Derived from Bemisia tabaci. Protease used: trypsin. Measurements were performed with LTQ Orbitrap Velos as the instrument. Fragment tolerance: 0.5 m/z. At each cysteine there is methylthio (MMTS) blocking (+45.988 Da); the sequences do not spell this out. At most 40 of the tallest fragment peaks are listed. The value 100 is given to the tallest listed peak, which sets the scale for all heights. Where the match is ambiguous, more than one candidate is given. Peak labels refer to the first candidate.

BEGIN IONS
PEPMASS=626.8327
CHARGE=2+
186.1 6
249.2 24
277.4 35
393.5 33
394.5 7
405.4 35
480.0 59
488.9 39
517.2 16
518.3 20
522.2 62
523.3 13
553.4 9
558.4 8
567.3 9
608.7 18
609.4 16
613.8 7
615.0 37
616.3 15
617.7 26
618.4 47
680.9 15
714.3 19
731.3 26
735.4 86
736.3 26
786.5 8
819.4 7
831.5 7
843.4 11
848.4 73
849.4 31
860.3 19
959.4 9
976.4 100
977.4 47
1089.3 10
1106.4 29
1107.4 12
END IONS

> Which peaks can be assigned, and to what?
a2 = 249.2, b2 = 277.4, y3 = 393.5, y3 M+1 = 394.5, b3 = 405.4, y8^2 = 488.9, b4 = 518.3, y4 = 522.2, y4 M+1 = 523.3, y9^2 = 553.4, prec-18^2 = 617.7, b6-17 = 714.3, b6 = 731.3, y6 = 735.4, y6 M+1 = 736.3, y7-17 = 831.5, b7-17 = 843.4, y7 = 848.4, y7 M+1 = 849.4, b7 = 860.3, y8-17 = 959.4, y8 = 976.4, y8 M+1 = 977.4, b9 = 1106.4, b9 M+1 = 1107.4

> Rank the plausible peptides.
#1 FEQLNVEFVK (0.99)

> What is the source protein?
Lactoylglutathione lyase (BEMITA_LOCUS8067, A0A9P0F5S8), residues 138 to 147.

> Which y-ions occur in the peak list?
y3, y4, y6, y7, y8 and y9.